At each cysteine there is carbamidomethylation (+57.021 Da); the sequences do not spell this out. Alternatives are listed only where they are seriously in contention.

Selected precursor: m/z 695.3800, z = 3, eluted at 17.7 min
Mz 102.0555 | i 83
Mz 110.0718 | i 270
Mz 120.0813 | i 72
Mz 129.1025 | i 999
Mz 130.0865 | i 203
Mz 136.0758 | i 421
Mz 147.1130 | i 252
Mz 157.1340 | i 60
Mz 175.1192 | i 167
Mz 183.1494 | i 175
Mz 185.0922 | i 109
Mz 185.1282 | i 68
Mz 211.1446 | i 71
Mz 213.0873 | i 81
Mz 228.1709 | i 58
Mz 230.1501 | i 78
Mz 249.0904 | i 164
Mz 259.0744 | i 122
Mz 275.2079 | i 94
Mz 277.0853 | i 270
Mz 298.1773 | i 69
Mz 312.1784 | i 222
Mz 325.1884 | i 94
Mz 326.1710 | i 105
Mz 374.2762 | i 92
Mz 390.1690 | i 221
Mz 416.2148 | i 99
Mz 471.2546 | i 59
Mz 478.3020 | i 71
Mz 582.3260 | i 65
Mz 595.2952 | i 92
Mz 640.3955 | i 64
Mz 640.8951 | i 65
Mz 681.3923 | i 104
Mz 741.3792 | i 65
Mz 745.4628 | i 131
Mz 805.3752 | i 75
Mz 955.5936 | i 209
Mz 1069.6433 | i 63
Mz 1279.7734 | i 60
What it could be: {"M[Oxidation]EIATKDPLNPIKQDVKK": 0.90}
Modifications: oxidation on M1
Chemical formula: C91H158N24O29S
Monoisotopic mass: 2083.1347 Da
Cleavages seen: 9 of 17
From protein: Inorganic pyrophosphatase (PPA1, Q15181)
Position in protein: 58-75
Species: Homo sapiens
Observed mass: 2083.118 Da
Order not fixed by the main ion series: M1-E2, A4-D7, P8-L9, P11-I12, K13-D15
Annotation:
y1 +K 147.1130
y2 +K 275.2079
y3 +V 374.2762
y6 +KQD 745.4628
y8 +PI 955.5936
y8++ 478.3020
y9 +N 1069.6433
y11 +PL 1279.7734
y11++ 640.3955
b2 +M[Oxidation]E 277.0853
b3 +I 390.1690
b7 805.3752
y1-H2O 129.1025
y1-NH3 130.0865
b2-CH4SO 213.0873
b2-H2O 259.0744
b3-CH4SO 326.1710
b7-CH4SO 741.3792
a2 249.0904
internal PLN 325.1884
internal ATKD 416.2148
internal KQDV 471.2546
internal PIKQD 582.3260
internal PIKQDV 681.3923
Imm-E 102.0555
y11++ isotope 640.8951

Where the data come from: This one is from Homo sapiens. Sample conditions: material: breast tissue section, tumor-distant; clinical group: breast adenocarcinoma; method: label-free LC-MS/MS, Q Exactive. Protein cleavage by trypsin. Precursor fragmentation: HCD.